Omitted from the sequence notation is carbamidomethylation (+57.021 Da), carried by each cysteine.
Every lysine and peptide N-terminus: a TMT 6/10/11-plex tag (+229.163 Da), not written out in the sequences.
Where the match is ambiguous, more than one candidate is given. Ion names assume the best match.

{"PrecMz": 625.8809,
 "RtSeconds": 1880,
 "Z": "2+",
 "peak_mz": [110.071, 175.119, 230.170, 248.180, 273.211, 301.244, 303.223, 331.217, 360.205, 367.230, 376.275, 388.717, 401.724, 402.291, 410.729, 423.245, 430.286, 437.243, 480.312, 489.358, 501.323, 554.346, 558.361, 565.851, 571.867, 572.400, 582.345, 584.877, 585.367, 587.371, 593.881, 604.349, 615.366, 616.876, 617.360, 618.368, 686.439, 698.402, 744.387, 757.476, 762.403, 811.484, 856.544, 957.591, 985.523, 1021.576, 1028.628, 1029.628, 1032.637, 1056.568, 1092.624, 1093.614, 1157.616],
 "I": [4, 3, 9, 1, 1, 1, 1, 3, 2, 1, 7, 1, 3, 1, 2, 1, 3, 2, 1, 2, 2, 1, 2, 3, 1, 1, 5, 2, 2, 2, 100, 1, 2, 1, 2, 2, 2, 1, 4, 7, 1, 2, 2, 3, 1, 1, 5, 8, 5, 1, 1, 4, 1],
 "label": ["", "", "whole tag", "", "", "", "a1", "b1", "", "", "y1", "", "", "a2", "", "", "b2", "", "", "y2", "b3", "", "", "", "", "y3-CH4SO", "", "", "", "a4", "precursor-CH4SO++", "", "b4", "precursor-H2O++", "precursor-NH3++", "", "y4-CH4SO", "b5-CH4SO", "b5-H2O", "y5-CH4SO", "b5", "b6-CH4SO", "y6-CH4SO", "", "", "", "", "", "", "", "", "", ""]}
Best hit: TVANM(+15.99)IK
Match probability: 0.90
Mods: oxidation on M5 | Elemental formula: C49[13C]8H101N11[15N]2O15S | Calculated monoisotopic mass: 1249.7470 Da | Mass error: +0.2 ppm | Intensity explained: 68% | Protein: S-phase kinase-associated protein 1 (SKP1, A0ABI7Z9Y1) | Protein positions: 122-128 | Observed mass: 1249.747 Da | Residues whose order the peaks leave open: none
Likely also present: SPPAHTAIQPELTER (3+, m/z 626.01): 175.119: y1, 582.345: b4, 985.523: y8, 1056.568: y9, 1157.616: y10

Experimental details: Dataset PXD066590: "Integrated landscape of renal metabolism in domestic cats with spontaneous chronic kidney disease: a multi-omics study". Sampled organism(s): Felis catus. Recorded for this sample: material: kidney cortex. Protease for the digest: trypsin. The mass spectrometer was Orbitrap Fusion Lumos.